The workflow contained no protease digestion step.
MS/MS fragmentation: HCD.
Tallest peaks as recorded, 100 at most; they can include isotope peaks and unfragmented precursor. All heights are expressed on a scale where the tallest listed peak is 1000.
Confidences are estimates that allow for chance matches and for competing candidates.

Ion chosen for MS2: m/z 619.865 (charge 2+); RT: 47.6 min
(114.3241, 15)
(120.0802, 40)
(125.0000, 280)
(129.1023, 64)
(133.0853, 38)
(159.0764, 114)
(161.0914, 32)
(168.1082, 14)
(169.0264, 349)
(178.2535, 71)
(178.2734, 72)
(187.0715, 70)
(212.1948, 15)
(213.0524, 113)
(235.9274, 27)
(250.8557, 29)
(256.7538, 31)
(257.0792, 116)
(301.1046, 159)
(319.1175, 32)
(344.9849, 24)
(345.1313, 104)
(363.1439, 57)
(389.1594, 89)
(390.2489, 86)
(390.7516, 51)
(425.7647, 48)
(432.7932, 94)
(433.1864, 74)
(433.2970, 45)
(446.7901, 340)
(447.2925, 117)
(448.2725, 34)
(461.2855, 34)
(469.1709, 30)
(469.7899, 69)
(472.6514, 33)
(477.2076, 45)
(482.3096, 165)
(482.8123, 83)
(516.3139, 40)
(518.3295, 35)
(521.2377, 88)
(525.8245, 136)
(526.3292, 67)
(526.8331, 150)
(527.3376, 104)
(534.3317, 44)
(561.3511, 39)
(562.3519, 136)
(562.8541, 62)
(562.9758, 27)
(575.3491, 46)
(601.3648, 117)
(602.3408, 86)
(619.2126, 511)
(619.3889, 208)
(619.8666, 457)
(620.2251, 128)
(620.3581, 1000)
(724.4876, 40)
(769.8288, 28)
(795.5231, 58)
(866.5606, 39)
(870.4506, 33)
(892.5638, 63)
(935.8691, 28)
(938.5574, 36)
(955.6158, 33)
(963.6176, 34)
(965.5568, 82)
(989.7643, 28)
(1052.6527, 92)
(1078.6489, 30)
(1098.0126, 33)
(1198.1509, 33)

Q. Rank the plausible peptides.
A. DAPAGRKVGLIAA
Assignment confidence: firm

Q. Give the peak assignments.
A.
precursor++: 619.8666
y11++: 526.8331
y12++: 562.3519
a2: 159.0764
y11++ 13C: 527.3376
y11: 1052.6527
b10: 965.5568
b2: 187.0715
y10-NH3++: 469.7899
y12++ 13C: 562.8541
b12++: 575.3491
y11-NH3++: 518.3295
y10: 955.6158
y2: 161.0914
b11: 1078.6489

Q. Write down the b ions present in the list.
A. b2, b10, b11 and b12.

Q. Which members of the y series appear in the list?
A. y2, y10, y11 and y12.

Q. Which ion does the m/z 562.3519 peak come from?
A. The identity of the m/z 562.3519 peak is y12++: the last 12 residues (APAGRKVGLIAA), charge 2+.

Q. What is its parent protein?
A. Large ribosomal subunit protein uL2 (RPL8, P62917), residues 228 to 240.